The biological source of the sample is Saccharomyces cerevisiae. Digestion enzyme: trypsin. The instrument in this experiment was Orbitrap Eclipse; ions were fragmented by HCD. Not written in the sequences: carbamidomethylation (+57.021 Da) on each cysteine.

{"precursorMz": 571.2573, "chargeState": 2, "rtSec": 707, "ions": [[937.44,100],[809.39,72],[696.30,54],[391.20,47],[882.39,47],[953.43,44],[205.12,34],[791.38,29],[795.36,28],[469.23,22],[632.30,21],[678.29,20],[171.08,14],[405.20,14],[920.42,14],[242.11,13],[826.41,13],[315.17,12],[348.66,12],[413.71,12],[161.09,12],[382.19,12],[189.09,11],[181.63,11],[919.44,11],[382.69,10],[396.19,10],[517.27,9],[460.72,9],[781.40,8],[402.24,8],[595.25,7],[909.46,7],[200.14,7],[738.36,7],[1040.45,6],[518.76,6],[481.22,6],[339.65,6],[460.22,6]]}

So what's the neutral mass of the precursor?
First m/z − 1.00728, then × 2: 1140.500 Da.

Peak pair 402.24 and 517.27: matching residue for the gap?
That is a gap of 115.03, so it matches aspartate (D) (residue mass 115.03).

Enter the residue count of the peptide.
10 residues long.

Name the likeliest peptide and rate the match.
TSASYDDVQR (99%)

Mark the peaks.
161.09 a2+
171.08 b2-H2O+
189.09 b2+
242.11 b3-H2O+
402.24 y3+
517.27 y4+
632.30 y5+
795.36 y6+
882.39 y7+
953.43 y8+
1040.45 y9+

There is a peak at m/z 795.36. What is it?
The peak at m/z 795.36 is assigned to y6+, which represents the last 6 residues (YDDVQR), charge 1+.